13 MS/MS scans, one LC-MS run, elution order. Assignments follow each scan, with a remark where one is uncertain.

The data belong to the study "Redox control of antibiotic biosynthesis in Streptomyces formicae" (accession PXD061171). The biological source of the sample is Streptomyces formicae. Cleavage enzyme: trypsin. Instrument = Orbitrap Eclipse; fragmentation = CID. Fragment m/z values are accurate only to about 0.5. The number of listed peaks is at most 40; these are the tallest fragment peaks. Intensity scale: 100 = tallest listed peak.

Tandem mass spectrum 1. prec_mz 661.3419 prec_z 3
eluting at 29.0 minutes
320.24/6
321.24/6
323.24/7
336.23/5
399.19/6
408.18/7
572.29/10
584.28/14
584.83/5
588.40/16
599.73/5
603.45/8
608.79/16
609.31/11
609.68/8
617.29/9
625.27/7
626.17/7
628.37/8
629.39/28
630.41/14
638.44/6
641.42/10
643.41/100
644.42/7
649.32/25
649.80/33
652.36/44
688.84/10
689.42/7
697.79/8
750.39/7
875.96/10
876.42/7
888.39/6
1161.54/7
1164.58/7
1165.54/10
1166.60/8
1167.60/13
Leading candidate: [+304.2071]-IVLAC[+57.0215]ADGGSNM[+15.9949]AVAGR (0.60); alternatively [+304.2071]-PADNRPPDSRPQDGR (0.15)
Fragment assignments for the leading candidate:
875.96  b15++
641.42  y13++
572.29  b9-H2O++
1161.54  b9

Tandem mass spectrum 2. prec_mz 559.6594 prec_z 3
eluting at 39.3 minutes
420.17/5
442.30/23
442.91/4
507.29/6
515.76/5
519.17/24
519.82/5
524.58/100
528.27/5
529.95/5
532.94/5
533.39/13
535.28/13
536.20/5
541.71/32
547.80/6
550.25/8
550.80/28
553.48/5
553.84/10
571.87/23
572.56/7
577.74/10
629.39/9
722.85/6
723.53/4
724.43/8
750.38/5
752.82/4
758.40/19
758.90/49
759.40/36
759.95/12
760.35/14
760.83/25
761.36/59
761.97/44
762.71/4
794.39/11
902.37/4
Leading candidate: [+304.2071]-DDGSDK[+304.2071]K[+304.2071] (0.35)
Fragment assignments:
442.30  y2++
571.87  y5++
535.28  b2
794.39  b5
553.84  prec-H2O+++
629.39  y6++
507.29  a2
536.20  b2 iso1

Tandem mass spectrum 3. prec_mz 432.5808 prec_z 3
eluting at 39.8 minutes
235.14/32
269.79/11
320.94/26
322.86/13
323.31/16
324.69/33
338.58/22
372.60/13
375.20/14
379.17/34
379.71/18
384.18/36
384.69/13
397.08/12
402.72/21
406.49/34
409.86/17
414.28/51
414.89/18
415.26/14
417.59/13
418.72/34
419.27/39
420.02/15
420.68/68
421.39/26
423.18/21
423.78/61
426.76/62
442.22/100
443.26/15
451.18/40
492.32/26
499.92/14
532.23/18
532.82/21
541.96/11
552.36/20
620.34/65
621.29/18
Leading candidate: unidentified

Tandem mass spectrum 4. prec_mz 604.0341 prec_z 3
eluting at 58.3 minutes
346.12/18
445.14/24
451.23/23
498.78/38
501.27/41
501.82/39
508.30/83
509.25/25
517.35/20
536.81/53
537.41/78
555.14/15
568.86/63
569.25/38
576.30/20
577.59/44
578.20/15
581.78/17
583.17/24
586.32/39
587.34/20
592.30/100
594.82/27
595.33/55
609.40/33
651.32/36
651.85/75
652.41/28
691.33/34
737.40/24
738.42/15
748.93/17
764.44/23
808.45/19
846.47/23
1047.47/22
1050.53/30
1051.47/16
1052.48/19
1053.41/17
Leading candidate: unassigned

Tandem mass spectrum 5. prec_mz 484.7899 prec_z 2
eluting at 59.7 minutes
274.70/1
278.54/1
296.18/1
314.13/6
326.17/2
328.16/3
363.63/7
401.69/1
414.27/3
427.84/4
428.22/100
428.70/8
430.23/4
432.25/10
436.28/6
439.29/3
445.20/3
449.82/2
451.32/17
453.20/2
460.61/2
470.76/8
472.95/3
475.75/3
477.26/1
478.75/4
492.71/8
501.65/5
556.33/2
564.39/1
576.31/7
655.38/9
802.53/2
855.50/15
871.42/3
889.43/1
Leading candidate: no confident match

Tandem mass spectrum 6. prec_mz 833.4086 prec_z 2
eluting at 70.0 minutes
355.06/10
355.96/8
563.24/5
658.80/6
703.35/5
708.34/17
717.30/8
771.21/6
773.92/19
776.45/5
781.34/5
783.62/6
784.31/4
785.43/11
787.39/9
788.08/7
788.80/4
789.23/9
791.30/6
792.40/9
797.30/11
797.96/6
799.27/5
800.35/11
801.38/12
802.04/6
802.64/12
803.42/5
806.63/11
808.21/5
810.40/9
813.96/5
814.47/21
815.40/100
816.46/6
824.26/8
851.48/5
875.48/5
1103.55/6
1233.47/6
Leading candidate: unidentified

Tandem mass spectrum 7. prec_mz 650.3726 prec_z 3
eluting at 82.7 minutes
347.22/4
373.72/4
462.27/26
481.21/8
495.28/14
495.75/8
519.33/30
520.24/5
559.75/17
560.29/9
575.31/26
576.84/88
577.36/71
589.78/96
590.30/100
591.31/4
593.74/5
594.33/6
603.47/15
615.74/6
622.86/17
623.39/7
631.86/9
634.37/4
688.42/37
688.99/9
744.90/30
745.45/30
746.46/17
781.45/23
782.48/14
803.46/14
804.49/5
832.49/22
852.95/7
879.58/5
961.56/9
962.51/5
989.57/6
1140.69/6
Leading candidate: no confident match

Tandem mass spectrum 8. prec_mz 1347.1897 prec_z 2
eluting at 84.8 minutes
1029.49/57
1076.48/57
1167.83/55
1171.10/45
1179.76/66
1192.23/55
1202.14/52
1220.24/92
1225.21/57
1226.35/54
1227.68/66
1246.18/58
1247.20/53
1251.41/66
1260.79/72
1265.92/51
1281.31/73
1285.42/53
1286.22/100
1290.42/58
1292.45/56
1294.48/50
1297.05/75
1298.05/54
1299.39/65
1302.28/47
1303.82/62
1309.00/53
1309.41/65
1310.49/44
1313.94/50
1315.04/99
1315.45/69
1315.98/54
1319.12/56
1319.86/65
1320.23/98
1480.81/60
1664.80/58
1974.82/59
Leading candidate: no reliable match

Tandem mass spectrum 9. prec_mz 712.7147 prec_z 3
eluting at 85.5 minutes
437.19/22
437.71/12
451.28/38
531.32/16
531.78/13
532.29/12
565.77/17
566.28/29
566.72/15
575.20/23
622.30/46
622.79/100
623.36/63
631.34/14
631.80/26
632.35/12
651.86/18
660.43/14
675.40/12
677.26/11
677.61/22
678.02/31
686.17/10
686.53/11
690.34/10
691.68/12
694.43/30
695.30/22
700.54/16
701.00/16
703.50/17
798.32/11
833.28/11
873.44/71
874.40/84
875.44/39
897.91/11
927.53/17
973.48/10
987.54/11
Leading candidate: unidentified

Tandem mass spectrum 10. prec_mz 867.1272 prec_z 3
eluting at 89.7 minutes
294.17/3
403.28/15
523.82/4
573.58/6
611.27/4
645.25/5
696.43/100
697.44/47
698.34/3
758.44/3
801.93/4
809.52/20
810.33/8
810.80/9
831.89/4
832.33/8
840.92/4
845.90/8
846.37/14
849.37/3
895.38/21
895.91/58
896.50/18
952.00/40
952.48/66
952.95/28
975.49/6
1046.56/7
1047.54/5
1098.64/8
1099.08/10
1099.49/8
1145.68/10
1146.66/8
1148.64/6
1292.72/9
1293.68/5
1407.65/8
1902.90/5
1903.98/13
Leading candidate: no reliable match

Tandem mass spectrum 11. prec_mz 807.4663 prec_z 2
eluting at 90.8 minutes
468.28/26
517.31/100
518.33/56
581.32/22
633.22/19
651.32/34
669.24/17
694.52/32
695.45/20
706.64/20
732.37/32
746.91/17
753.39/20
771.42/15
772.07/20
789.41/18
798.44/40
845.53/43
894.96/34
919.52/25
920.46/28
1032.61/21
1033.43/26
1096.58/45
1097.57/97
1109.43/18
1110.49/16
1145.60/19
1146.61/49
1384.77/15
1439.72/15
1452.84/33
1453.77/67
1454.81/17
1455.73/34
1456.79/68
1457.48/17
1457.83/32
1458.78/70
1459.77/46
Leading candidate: no confident match

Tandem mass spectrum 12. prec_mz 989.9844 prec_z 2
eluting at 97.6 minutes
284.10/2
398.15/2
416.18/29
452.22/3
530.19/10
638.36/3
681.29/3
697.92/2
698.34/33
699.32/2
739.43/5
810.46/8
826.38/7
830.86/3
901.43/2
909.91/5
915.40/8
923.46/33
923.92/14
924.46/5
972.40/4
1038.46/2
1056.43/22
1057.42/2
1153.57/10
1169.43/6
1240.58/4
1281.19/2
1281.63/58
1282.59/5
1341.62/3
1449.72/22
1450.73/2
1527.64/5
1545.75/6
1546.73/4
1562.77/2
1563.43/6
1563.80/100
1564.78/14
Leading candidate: not identified

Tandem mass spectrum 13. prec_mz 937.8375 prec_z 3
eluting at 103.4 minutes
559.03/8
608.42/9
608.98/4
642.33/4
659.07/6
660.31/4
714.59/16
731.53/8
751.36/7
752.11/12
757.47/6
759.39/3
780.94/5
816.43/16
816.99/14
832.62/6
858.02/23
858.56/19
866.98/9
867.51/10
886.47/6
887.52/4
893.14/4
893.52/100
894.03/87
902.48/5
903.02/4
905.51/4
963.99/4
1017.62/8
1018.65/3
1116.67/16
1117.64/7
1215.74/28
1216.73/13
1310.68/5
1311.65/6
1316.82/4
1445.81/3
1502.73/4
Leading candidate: [+304.2071]-SNVFIVFNSVENTAVEPFAAPVR (0.60)
Fragment assignments:
757.47  y7
886.47  y8
642.33  y6-H2O
887.52  y8 iso1